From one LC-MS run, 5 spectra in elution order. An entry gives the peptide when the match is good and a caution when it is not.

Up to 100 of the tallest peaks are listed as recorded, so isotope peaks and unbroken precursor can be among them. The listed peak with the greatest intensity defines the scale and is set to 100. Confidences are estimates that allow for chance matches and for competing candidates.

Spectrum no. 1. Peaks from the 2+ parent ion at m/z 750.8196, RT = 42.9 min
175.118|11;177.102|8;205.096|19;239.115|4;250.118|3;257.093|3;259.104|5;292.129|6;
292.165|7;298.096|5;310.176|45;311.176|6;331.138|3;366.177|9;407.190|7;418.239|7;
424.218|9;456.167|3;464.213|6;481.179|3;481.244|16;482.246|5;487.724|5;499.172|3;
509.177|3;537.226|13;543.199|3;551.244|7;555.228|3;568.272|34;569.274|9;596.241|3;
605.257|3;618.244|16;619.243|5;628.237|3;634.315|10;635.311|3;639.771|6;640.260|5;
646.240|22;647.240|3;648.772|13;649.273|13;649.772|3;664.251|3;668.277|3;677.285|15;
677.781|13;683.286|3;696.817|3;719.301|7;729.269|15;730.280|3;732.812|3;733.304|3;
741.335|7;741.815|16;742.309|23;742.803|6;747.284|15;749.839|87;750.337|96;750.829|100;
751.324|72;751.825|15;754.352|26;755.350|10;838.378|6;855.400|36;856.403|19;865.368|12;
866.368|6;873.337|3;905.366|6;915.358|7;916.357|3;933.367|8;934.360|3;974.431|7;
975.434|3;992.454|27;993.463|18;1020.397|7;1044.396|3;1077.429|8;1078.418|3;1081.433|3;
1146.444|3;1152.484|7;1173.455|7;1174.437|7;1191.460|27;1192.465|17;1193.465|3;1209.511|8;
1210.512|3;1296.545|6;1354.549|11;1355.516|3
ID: FGSGC[+57.0215]HTWSGNYK [moderate]
Assignments: 177.102 a2; 205.096 b2; 239.115 internal HT; 259.104 internal SGN; 292.129 b3; 292.165 y2-H2O; 298.096 internal C[+57.0215]H; 310.176 y2; 311.176 y2 iso1; 331.138 b4-H2O; 407.190 y3-NH3; 424.218 y3; 456.167 internal GC[+57.0215]HT; 464.213 y4-NH3; 481.244 y4; 482.246 y4 iso1; 487.724 y8-H2O(2+); 509.177 b5; 551.244 y5-NH3; 568.272 y5; 569.274 y5 iso1; 596.241 b11(2+); 605.257 y10(2+); 618.244 a6; 619.243 a6 iso1; 628.237 b6-H2O; 639.771 y11-H2O(2+); 640.260 y11-NH3(2+); 646.240 b6; 647.240 b6 iso1; 648.772 y11(2+); 649.273 y11(2+) iso1; 649.772 y11(2+) iso2; 668.277 y12-H2O(2+); 677.285 y12(2+); 677.781 y12(2+) iso1; 729.269 b7-H2O; 741.815 prec-H2O(2+); 742.309 prec-NH3(2+); 747.284 b7; 754.352 y6; 755.350 y6 iso1; 838.378 y7-NH3; 855.400 y7; 856.403 y7 iso1; 905.366 a8; 915.358 b8-H2O; 916.357 b8-H2O iso1; 933.367 b8; 992.454 y8; 993.463 y8 iso1; 1020.397 b9; 1077.429 b10; 1152.484 y9; 1173.455 b11-H2O; 1174.437 b11-NH3; 1191.460 b11; 1192.465 b11 iso1; 1193.465 b11 iso2; 1209.511 y10; 1210.512 y10 iso1; 1296.545 y11

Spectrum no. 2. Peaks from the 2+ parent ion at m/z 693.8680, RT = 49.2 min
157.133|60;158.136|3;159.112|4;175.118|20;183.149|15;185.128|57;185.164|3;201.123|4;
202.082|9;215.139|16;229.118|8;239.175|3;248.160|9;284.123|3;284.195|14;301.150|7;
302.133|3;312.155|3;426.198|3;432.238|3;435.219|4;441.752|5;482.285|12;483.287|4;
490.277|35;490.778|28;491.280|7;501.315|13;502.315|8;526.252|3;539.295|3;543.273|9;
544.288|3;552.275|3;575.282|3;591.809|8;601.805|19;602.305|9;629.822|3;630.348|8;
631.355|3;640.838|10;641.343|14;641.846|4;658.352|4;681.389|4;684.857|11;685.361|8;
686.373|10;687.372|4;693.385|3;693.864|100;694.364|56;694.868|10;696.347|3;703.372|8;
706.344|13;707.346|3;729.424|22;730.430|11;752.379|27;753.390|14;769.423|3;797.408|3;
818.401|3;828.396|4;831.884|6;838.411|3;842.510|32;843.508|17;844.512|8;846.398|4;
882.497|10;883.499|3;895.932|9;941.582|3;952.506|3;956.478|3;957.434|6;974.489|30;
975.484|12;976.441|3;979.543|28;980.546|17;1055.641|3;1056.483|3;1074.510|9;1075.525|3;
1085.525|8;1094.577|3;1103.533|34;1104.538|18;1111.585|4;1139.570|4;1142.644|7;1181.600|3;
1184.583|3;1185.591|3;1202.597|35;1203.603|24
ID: AIVEGVDKTGFTK plus a sodium ion in place of a proton (+21.982 Da), site not determined [strong]
Assignments: 157.133 a2; 158.136 a2 iso1; 185.128 b2; 201.123 internal VE-CO; 229.118 internal VE; 248.160 y2; 284.195 b3; 435.219 y4-NH3; 543.273 y10-H2O(2+); 552.275 y10(2+); 601.805 y11(2+); 602.305 y11(2+) iso1; 658.352 y12(2+); 681.389 y6; 684.857 prec-H2O(2+); 685.361 prec-H2O(2+) iso1; 693.864 prec(2+); 694.364 prec(2+) iso1; 694.868 prec(2+) iso2; 706.344 b7; 707.346 b7 iso1; 818.401 y7; 956.478 y9-H2O; 974.489 y9; 975.484 y9 iso1; 1085.525 y10-H2O; 1103.533 y10; 1104.538 y10 iso1; 1139.570 b11; 1184.583 y11-H2O; 1185.591 y11-NH3; 1202.597 y11; 1203.603 y11 iso1

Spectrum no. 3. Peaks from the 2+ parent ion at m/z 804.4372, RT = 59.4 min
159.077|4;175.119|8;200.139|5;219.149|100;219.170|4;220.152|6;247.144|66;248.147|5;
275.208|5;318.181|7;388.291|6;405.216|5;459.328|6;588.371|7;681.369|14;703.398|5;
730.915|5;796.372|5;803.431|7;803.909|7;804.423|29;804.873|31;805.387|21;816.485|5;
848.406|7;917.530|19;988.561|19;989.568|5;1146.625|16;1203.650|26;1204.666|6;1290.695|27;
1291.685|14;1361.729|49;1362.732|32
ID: no peptide assigned

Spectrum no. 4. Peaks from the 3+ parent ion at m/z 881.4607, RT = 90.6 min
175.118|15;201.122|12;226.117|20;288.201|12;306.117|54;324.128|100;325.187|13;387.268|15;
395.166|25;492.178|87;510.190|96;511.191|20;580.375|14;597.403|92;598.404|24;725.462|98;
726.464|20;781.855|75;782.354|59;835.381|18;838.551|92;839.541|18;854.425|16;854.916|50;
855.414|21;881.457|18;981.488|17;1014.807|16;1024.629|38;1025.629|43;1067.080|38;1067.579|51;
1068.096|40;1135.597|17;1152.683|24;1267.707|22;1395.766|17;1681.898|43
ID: EKDGYDPGAVTTGLQ[+0.9840]GDVIQPLVLR [weak] / EKDGYDPGAVTTGLQGDVIQPLVLR at M+1 [very weak]
The 1 Da shift has two readings: isotope or deamidation.
Assignments for the leading candidate: 175.118 y1; 226.117 internal PGA; 288.201 y2; 325.187 internal PGAV; 387.268 y3; 580.375 y5-NH3; 597.403 y5; 598.404 y5 iso1; 725.462 y6; 726.464 y6 iso1; 838.551 y7; 881.457 prec(3+); 1135.597 y22(2+)

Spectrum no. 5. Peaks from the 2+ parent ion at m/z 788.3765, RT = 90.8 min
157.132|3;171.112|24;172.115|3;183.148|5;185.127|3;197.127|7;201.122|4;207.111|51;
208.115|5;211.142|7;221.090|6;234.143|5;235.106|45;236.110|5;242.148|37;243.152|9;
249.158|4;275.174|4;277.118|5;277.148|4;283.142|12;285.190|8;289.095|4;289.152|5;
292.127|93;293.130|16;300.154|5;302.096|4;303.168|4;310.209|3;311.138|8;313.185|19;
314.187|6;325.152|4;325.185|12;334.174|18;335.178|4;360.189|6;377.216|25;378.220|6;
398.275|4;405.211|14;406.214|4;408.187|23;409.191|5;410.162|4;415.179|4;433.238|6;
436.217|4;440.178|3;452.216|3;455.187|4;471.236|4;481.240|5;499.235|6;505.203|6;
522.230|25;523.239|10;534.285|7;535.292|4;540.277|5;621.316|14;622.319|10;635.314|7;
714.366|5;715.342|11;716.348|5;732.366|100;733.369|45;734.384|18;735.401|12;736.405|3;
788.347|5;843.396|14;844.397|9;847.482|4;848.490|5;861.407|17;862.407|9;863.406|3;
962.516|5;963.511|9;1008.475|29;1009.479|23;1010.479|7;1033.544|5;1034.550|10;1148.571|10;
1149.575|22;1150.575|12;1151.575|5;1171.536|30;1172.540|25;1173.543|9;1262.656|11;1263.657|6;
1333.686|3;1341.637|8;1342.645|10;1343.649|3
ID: AYGLYFEPLNC[+71.0371]SK [moderate]
Assignments: 171.112 internal GL; 172.115 internal GL iso1; 183.148 internal PL-CO; 207.111 a2; 208.115 a2 iso1; 211.142 internal PL; 221.090 internal YG; 234.143 y2; 235.106 b2; 236.110 b2 iso1; 277.118 internal FE; 283.142 internal YF-CO; 289.095 internal NC[+71.0371]; 292.127 b3; 293.130 b3 iso1; 311.138 internal YF; 325.185 internal PLN; 334.174 internal YGL; 335.178 internal YGL iso1; 377.216 a4; 378.220 a4 iso1; 405.211 b4; 406.214 b4 iso1; 408.187 y3; 409.191 y3 iso1; 440.178 internal YFE; 481.240 internal GLYF; 505.203 y4-NH3; 522.230 y4; 635.314 y5; 715.342 b6; 716.348 b6 iso1; 732.366 y6; 733.369 y6 iso1; 843.396 y7-H2O; 844.397 y7-H2O iso1; 861.407 y7; 862.407 y7 iso1; 863.406 y7 iso2; 1008.475 y8; 1009.479 y8 iso1; 1010.479 y8 iso2; 1171.536 y9; 1172.540 y9 iso1; 1173.543 y9 iso2; 1341.637 y11; 1342.645 y11 iso1; 1343.649 y11 iso2

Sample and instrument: Source organism: Nitrospira marina Nb-295. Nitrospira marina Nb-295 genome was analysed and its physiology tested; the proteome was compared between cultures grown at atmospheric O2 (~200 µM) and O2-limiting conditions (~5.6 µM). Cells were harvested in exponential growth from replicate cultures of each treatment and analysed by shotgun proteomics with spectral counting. Protease: trypsin. Data acquired on Q Exactive.